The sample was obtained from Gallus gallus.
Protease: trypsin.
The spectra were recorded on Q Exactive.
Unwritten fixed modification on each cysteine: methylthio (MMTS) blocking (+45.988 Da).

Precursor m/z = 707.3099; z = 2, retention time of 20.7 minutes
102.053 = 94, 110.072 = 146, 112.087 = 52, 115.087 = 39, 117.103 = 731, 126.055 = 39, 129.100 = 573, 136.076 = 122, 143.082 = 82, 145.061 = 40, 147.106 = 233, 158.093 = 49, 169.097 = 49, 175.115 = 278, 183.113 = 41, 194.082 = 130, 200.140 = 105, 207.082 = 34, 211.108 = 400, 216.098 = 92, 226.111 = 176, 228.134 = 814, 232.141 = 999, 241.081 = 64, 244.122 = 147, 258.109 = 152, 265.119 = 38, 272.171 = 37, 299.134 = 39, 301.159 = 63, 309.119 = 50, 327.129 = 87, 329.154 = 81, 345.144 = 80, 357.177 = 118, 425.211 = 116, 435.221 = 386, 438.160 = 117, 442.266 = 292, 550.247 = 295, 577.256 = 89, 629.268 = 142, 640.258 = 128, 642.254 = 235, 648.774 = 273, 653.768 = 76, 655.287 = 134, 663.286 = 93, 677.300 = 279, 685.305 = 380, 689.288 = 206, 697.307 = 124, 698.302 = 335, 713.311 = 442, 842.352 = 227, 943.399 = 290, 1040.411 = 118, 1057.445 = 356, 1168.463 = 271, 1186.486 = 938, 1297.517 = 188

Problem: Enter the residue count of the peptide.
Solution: A total of 12 residues.

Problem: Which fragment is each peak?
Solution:
- 435.221: y4
- 550.247: y5 +D
- 713.311: y6 +Y
- 842.352: y7 +E
- 943.399: y8 +T
- 1057.445: y9 +N
- 1186.486: y10 +E
- 228.134: b2 +VQ
- 357.177: b3 +E
- 1040.411: y9-NH3
- 1297.517: y11-NH3
- 648.774: y11-H2O 2+
- 211.108: b2-NH3
- 200.140: a2
- 698.302: precursor-H2O 2+
- 216.098: int. NT
- 258.109: int. QE
- 136.076: immonium Y

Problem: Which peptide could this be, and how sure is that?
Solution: VQENTEYDSSNK (0.99)

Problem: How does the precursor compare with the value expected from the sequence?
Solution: Theoretical m/z = 707.3101, thus error = -0.2 ppm.

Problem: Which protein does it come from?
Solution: ATP-dependent RNA helicase (DDX24, A0A8V0Z289), residues 330 to 341.

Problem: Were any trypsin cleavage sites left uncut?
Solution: None.

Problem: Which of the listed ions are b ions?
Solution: b2 and b3.